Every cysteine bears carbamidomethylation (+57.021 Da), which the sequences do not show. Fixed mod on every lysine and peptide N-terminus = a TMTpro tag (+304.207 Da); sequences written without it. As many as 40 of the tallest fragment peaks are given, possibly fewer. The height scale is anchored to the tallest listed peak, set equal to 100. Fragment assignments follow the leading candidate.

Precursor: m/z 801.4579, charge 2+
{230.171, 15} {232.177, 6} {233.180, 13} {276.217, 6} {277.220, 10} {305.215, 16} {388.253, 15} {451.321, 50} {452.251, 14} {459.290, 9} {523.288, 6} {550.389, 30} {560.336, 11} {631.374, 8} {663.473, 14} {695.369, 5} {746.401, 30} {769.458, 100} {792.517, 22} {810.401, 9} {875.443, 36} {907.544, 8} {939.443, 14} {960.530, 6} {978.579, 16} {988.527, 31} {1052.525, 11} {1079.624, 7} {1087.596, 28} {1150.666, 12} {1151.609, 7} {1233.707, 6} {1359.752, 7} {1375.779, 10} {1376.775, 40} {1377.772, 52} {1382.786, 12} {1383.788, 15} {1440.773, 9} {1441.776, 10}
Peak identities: 769.46: p-CH4SO²⁺ | 451.32: y(1) | 875.44: b(6)-CH4SO | 988.53: b(7)-CH4SO | 746.40: b(5)-CH4SO | 550.39: y(2) | 1087.60: b(8)-CH4SO | 792.52: y(4) | 978.58: y(6) | 305.22: whole tag | 663.47: y(3) | 452.25: b(1) | 939.44: b(6) | 1150.67: y(8) | 560.34: b(3)-CH4SO | 1052.53: b(7) | 810.40: b(5) | 459.29: b(2)-CH4SO | 631.37: b(4)-CH4SO | 907.54: y(5) | 1079.62: y(7) | 523.29: b(2) | 695.37: b(4)
Top candidate: M(ox)ATADEIVK
P(correct): 99%
Competing matches: n/a
Elemental formula: C57[13C]14H122N12[15N]4O22S
Calculated monoisotopic mass: 1600.8991 Da
Explained intensity: 67%
Bond coverage: 8 of 8
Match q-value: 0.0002
Species: Homo sapiens
Neutral mass: 1600.901 Da
Order taken from the database: none

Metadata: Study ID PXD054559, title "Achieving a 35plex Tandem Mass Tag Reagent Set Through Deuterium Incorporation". Sample organism: Homo sapiens. Experimental condition: material: cells. Protease: trypsin. Fragmentation mode: HCD.